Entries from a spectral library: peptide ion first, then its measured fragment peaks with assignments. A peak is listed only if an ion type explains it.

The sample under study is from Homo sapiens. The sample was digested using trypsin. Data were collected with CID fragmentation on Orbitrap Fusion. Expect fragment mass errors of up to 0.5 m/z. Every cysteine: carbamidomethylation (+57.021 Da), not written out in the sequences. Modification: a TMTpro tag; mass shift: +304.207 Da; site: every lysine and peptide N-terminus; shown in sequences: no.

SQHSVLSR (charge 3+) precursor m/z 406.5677
329.2 [11%] (b(3)++)
372.8 [15%] (b(4)++)
375.3 [5%] (y(3))
400.7 [100%] (parent-H2O+++)
474.2 [7%] (y(4))
475.2 [2%] (y(4) 13C)
520.3 [10%] (b(2))
521.4 [3%] (b(2) 13C)
561.3 [13%] (y(5))
562.3 [3%] (y(5) 13C)
Estimated confidence: 98%

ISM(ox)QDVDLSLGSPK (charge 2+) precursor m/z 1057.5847
418.4 [18%] (b(1))
451.5 [13%] (y(1))
505.4 [6%] (b(2))
548.5 [100%] (y(2))
549.5 [9%] (y(2) 13C)
635.6 [14%] (y(3))
692.6 [44%] (y(4))
780.5 [6%] (b(4))
805.7 [23%] (y(5))
892.8 [41%] (y(6))
895.6 [29%] (b(5))
994.7 [19%] (b(6))
1005.8 [63%] (y(7))
1006.8 [12%] (y(7) 13C)
1048.8 [12%] (parent-H2O++)
1109.7 [54%] (b(7))
1110.7 [11%] (b(7) 13C)
1120.8 [23%] (y(8))
1219.8 [33%] (y(9))
1220.8 [9%] (y(9) 13C)
1222.8 [32%] (b(8))
1223.8 [8%] (b(8) 13C)
1291.8 [9%] (b(9)-H2O)
1309.8 [18%] (b(9))
1404.9 [25%] (b(10)-H2O)
1422.9 [17%] (b(10))
1479.9 [16%] (b(11))
1548.9 [22%] (b(12)-H2O)
1566.9 [45%] (b(12))
1567.9 [14%] (b(12) 13C)
1697.0 [18%] (y(13))
1698.0 [7%] (y(13) 13C)
Estimated confidence: 99%

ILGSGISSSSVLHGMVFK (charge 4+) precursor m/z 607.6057
299.8 [41%] (y(2)++)
349.3 [19%] (y(3)++)
423.5 [16%] (b(6)++)
451.3 [42%] (y(1))
452.4 [8%] (y(1) 13C)
568.5 [9%] (y(7)++)
598.5 [72%] (y(2))
599.4 [23%] (y(2) 13C)
661.7 [16%] (y(9)++)
675.5 [3%] (b(4))
697.5 [14%] (y(3))
698.6 [4%] (y(3) 13C)
705.1 [9%] (y(10)++)
732.5 [17%] (b(5))
748.7 [14%] (y(11)++)
792.1 [36%] (y(12)++)
800.7 [40%] (b(14)++)
845.5 [4%] (b(6))
866.0 [47%] (b(15)++)
915.8 [100%] (b(16)++)
Estimated confidence: 99%

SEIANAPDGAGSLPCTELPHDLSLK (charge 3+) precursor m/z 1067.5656
451.3 [17%] (y(1))
521.3 [11%] (b(2))
557.5 [22%] (y(7)++)
564.5 [8%] (y(2))
616.1 [7%] (b(10)++)
634.5 [18%] (b(3))
651.5 [23%] (y(3))
705.4 [19%] (b(4))
764.6 [23%] (y(4))
819.5 [24%] (b(5))
857.7 [100%] (y(12)++)
879.6 [16%] (y(5))
890.6 [78%] (b(6))
891.6 [25%] (b(6) 13C)
914.4 [16%] (y(13)++)
986.4 [21%] (y(15)++)
1016.7 [8%] (y(6))
1050.4 [66%] (y(17)++)
1102.6 [43%] (b(8))
1103.7 [18%] (b(8) 13C)
1113.8 [91%] (y(7))
1114.8 [39%] (y(7) 13C)
1156.4 [37%] (y(19)++)
1161.8 [12%] (b(20)++)
1192.0 [15%] (y(20)++)
1219.4 [17%] (b(21)++)
1226.9 [13%] (y(8))
1230.8 [18%] (b(10))
1231.7 [10%] (b(10) 13C)
1249.0 [8%] (y(21)++)
1284.5 [13%] (y(22)++)
1287.6 [11%] (b(11))
1319.4 [11%] (b(23)++)
1355.8 [8%] (y(9))
1374.8 [12%] (b(12))
1487.8 [57%] (b(13))
1488.8 [26%] (b(13) 13C)
1714.0 [40%] (y(12))
1715.0 [28%] (y(12) 13C)
Estimated confidence: 99%